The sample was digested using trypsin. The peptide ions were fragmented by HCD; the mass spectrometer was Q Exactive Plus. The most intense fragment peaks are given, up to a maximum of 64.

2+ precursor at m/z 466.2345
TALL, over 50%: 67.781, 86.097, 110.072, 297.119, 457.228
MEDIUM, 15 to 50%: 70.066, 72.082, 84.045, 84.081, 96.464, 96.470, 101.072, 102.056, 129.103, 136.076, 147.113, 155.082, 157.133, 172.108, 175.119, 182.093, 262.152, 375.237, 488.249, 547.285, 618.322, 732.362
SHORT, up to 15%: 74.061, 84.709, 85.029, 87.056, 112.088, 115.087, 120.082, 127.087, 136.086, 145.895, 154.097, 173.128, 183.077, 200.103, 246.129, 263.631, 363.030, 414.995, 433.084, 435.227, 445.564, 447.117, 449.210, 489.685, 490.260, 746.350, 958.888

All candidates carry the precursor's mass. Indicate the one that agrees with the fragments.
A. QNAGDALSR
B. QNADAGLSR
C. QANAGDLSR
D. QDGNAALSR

C. A count of matched b and y ions gives 4 for A, 4 for B, 8 for C and 3 for D.

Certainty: 99%
Peak identities: y1 (175.119); y2 (262.152); y3 (375.237); y4 (490.260); y5 (547.285); y6 (618.322); y7 (732.362); b2 (200.103); b2-H2O (182.093); b2-NH3 (183.077); b3-NH3 (297.119); a1 (101.072); a2 (172.108); precursor-H2O++ (457.228); imm Q-NH3 (84.045); imm L/I (86.097); imm N (87.056); imm R-NH3 (112.088)